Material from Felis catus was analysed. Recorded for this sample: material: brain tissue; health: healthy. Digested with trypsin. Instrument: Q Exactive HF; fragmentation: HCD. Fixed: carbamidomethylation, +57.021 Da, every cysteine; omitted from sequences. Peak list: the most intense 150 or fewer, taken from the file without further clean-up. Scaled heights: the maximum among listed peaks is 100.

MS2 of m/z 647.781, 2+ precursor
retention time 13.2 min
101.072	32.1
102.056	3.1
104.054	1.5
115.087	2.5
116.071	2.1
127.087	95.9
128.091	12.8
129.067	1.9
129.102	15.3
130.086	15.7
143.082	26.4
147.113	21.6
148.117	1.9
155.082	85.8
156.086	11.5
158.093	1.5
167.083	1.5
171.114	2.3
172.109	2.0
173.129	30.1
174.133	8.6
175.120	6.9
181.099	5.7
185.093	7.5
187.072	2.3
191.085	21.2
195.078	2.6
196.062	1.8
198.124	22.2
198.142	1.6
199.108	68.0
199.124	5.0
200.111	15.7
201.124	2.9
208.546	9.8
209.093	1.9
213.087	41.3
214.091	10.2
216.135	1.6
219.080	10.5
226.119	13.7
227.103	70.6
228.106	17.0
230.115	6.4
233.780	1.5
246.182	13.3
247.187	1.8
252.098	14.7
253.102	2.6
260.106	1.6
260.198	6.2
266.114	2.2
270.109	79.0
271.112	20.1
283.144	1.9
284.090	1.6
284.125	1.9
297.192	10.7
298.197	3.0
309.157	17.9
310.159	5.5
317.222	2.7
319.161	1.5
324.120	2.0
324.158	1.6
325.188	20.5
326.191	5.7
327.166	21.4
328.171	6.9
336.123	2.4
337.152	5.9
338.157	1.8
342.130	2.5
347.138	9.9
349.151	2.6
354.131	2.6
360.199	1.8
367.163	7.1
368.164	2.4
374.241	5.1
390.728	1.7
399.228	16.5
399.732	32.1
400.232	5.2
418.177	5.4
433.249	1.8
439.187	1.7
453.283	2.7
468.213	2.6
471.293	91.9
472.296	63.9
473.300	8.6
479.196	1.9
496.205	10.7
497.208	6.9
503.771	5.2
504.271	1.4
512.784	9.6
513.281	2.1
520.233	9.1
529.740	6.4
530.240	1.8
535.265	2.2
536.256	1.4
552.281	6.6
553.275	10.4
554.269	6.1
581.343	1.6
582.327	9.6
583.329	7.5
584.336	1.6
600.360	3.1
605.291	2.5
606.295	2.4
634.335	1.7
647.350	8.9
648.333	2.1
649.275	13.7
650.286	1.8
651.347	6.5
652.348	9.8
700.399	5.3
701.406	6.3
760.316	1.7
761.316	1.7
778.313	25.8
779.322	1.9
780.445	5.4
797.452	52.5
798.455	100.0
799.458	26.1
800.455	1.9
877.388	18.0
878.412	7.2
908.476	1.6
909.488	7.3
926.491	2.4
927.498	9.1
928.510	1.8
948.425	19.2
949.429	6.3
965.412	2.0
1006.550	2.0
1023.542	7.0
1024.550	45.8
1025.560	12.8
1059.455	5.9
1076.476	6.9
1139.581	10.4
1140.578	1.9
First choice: SMQAVEECGQR
Est. probability: 0.90
Mods: only the fixed ones; Molecular formula: C49H83N17O20S2; Matched intensity: 11%; Bond coverage: 7 of 10; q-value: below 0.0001; From protein: Long-chain-fatty-acid--CoA ligase (ACSL6, A0ABI7Y7L0)
Fragment ions: 101.07 [imm Q], 102.06 [imm E], 104.05 [imm M], 158.09 [y(1)-NH3], 175.12 [y(1)], 191.09 [a(2)], 219.08 [b(2)], 347.14 [b(3)], 360.20 [y(3)], 418.18 [b(4)], 439.19 [y(7)^2+], 520.23 [y(4)], 529.74 [y(9)-H2O^2+], 530.24 [y(9)-H2O^2+ 13C], 760.32 [y(6)-H2O], 761.32 [y(6)-H2O 13C], 778.31 [y(6)], 779.32 [y(6) 13C], 877.39 [y(7)], 948.43 [y(8)], 949.43 [y(8) 13C], 1059.46 [y(9)-NH3], 1076.48 [y(9)]
Looks chimeric with: GPDPEPTQPGAVK [z=2] - 147.11 [y(1)], 155.08 [b(2)], 246.18 [y(2)], 270.11 [b(3)], 317.22 [y(3)], 367.16 [b(4)], 374.24 [y(4)], 471.29 [y(5)], 496.21 [b(5)], 700.40 [y(7)], 797.45 [y(8)], 926.49 [y(9)], 1023.54 [y(10)]